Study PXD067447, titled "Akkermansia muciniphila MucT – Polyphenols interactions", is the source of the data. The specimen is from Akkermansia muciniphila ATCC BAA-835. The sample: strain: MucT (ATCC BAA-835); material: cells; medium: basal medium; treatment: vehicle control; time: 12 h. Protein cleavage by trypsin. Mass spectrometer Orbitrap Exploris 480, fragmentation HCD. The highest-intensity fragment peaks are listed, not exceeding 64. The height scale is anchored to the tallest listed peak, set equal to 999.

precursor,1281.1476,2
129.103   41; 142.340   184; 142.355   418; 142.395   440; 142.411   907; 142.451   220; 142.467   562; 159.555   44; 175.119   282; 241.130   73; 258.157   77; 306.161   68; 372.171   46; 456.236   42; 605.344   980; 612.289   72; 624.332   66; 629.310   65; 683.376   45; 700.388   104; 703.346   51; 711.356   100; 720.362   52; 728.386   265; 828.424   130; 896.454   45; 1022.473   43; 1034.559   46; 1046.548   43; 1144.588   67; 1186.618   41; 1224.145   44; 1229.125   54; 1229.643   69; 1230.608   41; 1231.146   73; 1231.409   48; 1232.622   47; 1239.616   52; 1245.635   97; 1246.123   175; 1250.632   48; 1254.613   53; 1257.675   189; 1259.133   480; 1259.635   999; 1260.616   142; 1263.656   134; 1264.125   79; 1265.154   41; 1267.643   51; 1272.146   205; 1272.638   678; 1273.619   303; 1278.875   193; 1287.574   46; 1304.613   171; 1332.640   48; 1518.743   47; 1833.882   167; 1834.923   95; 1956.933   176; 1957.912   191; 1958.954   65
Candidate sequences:
- TRGWQVPAFTLPANC(pam)QDTVVMR | 0.70
Measured neutral mass: 2560.281 Da
Labelled peaks: y1 = 175.119; y2 = 306.161; y5 = 605.344; y6 = 720.362; y8 = 1022.473; y11 = 1304.613; y13 = 1518.743; y16 = 1833.882; y21(2+) = 1230.608; b2 = 258.157; b5 = 629.310; b6 = 728.386; b10 = 1144.588; b11 = 1257.675; b17 = 1956.933; y6-17 = 703.346; y11-17 = 1287.574; b2-17 = 241.130; b5-17 = 612.289; b6-17 = 711.356; a6 = 700.388; precursor-18(2+) = 1272.146; precursor-17(2+) = 1272.638